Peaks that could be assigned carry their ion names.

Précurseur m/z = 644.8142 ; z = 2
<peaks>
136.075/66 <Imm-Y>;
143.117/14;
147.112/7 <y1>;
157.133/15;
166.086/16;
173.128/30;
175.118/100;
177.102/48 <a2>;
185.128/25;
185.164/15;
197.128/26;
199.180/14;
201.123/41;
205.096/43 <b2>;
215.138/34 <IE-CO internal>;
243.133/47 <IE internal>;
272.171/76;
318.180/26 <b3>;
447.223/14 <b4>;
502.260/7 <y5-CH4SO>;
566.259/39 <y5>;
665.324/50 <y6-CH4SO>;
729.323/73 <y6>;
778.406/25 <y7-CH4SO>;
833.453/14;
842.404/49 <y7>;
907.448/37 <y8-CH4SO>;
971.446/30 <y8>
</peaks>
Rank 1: GFIEIYGM[+15.9949]QSK
ID confidence: high
Molecular formula: C58H89N13O18S; Calculated mass: 1287.6169 Da; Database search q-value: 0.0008; Precursor neutral mass: 1287.614 Da; Stretches of unproven order: G1-F2, G7-S10

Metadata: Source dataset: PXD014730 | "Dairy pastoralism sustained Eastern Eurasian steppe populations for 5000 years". Sample conditions: organism: Homo sapiens (ancient); material: dental calculus; extract: demineralized, SP3 protein extraction. The proteins were cleaved with trypsin. Acquisition was done on Q Exactive.